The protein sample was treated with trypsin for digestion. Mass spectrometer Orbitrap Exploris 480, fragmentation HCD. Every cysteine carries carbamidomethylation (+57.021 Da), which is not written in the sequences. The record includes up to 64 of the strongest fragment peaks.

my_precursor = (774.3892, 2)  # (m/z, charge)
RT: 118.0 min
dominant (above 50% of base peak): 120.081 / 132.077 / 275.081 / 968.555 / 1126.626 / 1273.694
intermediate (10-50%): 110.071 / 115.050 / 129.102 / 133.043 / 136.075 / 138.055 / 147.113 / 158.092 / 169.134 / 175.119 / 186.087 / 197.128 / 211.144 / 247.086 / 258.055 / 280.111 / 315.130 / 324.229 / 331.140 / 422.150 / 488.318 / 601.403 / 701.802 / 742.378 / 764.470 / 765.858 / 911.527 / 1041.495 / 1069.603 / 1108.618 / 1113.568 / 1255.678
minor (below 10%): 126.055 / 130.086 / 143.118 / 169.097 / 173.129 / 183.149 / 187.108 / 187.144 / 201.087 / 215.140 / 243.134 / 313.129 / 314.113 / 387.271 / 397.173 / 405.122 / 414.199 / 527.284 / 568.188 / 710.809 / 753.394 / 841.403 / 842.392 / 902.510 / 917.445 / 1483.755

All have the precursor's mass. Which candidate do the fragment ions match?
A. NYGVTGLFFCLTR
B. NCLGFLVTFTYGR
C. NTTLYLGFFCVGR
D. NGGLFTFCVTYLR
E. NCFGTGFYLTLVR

E - NCFGTGFYLTLVR. b and y ions that find a matching peak: 1 for A, 3 for B, 2 for C, 1 for D and 12 for E.

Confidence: 0.99
Identified fragments: 120.081: F immonium, 133.043: C(cam) immonium, 136.075: Y immonium, 158.092: y1-NH3, 175.119: y1, 187.144: internal LT-CO, 197.128: internal LT-H2O, 215.140: internal LT, 247.086: a2, 258.055: b2-NH3, 275.081: b2, 387.271: y3, 405.122: b3-NH3, 422.150: b3, 488.318: y4, 601.403: y5, 764.470: y6, 911.527: y7, 968.555: y8, 1069.603: y9, 1108.618: y10-H2O, 1126.626: y10, 1255.678: y11-H2O, 1273.694: y11